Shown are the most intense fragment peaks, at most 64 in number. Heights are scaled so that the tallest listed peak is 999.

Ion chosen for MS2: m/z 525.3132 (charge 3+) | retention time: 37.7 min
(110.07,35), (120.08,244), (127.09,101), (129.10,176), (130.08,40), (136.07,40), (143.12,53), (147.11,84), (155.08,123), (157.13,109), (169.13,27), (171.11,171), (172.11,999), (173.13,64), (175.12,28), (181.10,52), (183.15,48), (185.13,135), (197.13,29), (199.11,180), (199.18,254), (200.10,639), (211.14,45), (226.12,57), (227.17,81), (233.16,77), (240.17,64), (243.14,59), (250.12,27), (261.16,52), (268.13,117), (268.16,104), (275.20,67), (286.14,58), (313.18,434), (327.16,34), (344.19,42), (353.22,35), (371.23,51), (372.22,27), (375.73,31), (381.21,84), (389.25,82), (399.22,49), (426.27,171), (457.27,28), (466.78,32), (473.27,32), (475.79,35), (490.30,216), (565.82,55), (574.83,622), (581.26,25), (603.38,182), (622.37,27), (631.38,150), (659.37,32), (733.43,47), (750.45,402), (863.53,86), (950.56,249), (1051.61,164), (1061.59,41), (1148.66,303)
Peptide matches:
- [+57.0215]-AAILPTSIFLTNKK: fair, 75%
Labelled peaks: imm. F (120.08), y1-H2O (129.10), y1-NH3 (130.08), y1 (147.11), int(AI-CO) (157.13), int(PT-CO) (171.11), a2 (172.11), int(PT-H2O) (181.10), int(LP-CO) (183.15), int(AI) (185.13), int(PT) (199.11), int(IL-CO) (199.18), b2 (200.10), int(LP) (211.14), int(IL) (227.17), int(IF-CO) (233.16), int(NK) (243.14), int(IF) (261.16), int(PTS-H2O) (268.13), y2 (275.20), int(PTS) (286.14), b3 (313.18), int(TNK) (344.19), y3-NH3 (372.22), y6^2 (375.73), y3 (389.25), int(LPTS) (399.22), b4 (426.27), int(LTNK) (457.27), y8-H2O^2 (466.78), y4-NH3 (473.27), y8^2 (475.79), y4 (490.30), y10-H2O^2 (565.82), y10^2 (574.83), y5 (603.38), y11-H2O^2 (622.37), y11^2 (631.38), int(PTSIFL) (659.37), y6 (750.45), y7 (863.53), y8 (950.56), y9 (1051.61), y10 (1148.66)

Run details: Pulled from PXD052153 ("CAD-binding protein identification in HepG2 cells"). The sample was prepared from Homo sapiens. The sample: strain: HepG2; material: cell lysate; genotype: stable expression of FLAG-tagged CAD; treatment: pull-down with bait FLAG-CAD; extract: anti-FLAG M2 affinity purification, on-bead tryptic digest. Enzyme: trypsin. Acquisition details: instrument Q Exactive, fragmentation HCD.